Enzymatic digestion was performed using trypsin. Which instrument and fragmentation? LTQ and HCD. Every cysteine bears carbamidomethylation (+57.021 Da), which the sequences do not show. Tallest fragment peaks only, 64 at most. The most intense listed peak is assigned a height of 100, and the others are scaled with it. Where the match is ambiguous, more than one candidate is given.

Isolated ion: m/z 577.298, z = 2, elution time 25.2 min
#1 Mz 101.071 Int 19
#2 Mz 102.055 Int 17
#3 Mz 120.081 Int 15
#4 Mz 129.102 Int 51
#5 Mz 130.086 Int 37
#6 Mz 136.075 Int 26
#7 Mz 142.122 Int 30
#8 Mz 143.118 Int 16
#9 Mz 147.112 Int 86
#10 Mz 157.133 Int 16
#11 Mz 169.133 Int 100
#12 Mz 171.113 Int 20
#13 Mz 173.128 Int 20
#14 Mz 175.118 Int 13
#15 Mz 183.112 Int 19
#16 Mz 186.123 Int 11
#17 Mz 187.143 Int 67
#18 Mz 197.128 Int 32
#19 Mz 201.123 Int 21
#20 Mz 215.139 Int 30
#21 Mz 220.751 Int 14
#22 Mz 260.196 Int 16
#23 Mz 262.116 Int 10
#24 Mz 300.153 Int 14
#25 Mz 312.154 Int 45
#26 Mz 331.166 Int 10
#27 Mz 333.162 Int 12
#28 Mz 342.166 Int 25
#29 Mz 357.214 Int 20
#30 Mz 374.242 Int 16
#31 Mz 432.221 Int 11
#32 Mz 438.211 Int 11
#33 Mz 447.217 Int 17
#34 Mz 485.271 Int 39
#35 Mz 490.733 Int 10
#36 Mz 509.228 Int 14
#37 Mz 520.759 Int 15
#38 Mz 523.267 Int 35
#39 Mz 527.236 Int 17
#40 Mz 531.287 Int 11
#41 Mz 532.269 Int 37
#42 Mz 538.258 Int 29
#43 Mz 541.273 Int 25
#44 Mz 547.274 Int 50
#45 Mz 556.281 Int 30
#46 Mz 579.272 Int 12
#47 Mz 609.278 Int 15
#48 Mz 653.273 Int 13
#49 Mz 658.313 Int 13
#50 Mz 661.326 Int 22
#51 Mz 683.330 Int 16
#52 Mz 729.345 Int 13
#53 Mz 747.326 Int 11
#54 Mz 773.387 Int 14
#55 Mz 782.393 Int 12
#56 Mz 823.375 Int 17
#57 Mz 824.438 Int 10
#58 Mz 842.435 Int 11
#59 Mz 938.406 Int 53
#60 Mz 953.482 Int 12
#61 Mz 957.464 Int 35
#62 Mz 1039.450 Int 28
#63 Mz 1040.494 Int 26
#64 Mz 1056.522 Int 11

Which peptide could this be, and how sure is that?
PVDLAGQYYK
Chance of being right: 99%

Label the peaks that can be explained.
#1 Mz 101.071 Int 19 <imm Q>
#2 Mz 102.055 Int 17 <unknown>
#3 Mz 120.081 Int 15 <unknown>
#4 Mz 129.102 Int 51 <y1-H2O>
#5 Mz 130.086 Int 37 <y1-NH3>
#6 Mz 136.075 Int 26 <imm Y>
#7 Mz 142.122 Int 30 <unknown>
#8 Mz 143.118 Int 16 <unknown>
#9 Mz 147.112 Int 86 <y1>
#10 Mz 157.133 Int 16 <unknown>
#11 Mz 169.133 Int 100 <a2>
#12 Mz 171.113 Int 20 <unknown>
#13 Mz 173.128 Int 20 <unknown>
#14 Mz 175.118 Int 13 <unknown>
#15 Mz 183.112 Int 19 <unknown>
#16 Mz 186.123 Int 11 <unknown>
#17 Mz 187.143 Int 67 <unknown>
#18 Mz 197.128 Int 32 <b2>
#19 Mz 201.123 Int 21 <unknown>
#20 Mz 215.139 Int 30 <unknown>
#21 Mz 220.751 Int 14 <unknown>
#22 Mz 260.196 Int 16 <unknown>
#23 Mz 262.116 Int 10 <unknown>
#24 Mz 300.153 Int 14 <internal-DLA>
#25 Mz 312.154 Int 45 <b3>
#26 Mz 331.166 Int 10 <unknown>
#27 Mz 333.162 Int 12 <unknown>
#28 Mz 342.166 Int 25 <unknown>
#29 Mz 357.214 Int 20 <unknown>
#30 Mz 374.242 Int 16 <unknown>
#31 Mz 432.221 Int 11 <unknown>
#32 Mz 438.211 Int 11 <unknown>
#33 Mz 447.217 Int 17 <unknown>
#34 Mz 485.271 Int 39 <unknown>
#35 Mz 490.733 Int 10 <unknown>
#36 Mz 509.228 Int 14 <unknown>
#37 Mz 520.759 Int 15 <unknown>
#38 Mz 523.267 Int 35 <unknown>
#39 Mz 527.236 Int 17 <unknown>
#40 Mz 531.287 Int 11 <unknown>
#41 Mz 532.269 Int 37 <unknown>
#42 Mz 538.258 Int 29 <unknown>
#43 Mz 541.273 Int 25 <unknown>
#44 Mz 547.274 Int 50 <unknown>
#45 Mz 556.281 Int 30 <unknown>
#46 Mz 579.272 Int 12 <unknown>
#47 Mz 609.278 Int 15 <unknown>
#48 Mz 653.273 Int 13 <unknown>
#49 Mz 658.313 Int 13 <y5>
#50 Mz 661.326 Int 22 <unknown>
#51 Mz 683.330 Int 16 <unknown>
#52 Mz 729.345 Int 13 <y6>
#53 Mz 747.326 Int 11 <unknown>
#54 Mz 773.387 Int 14 <unknown>
#55 Mz 782.393 Int 12 <unknown>
#56 Mz 823.375 Int 17 <unknown>
#57 Mz 824.438 Int 10 <unknown>
#58 Mz 842.435 Int 11 <y7>
#59 Mz 938.406 Int 53 <unknown>
#60 Mz 953.482 Int 12 <unknown>
#61 Mz 957.464 Int 35 <y8>
#62 Mz 1039.450 Int 28 <unknown>
#63 Mz 1040.494 Int 26 <unknown>
#64 Mz 1056.522 Int 11 <y9>

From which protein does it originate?
Imidazole glycerol phosphate synthase hisHF, chloroplastic (HISN4, Q9SZ30), residues 323 to 332 (shared; other genes: 2).

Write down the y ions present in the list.
y1, y5, y6, y7, y8 and y9.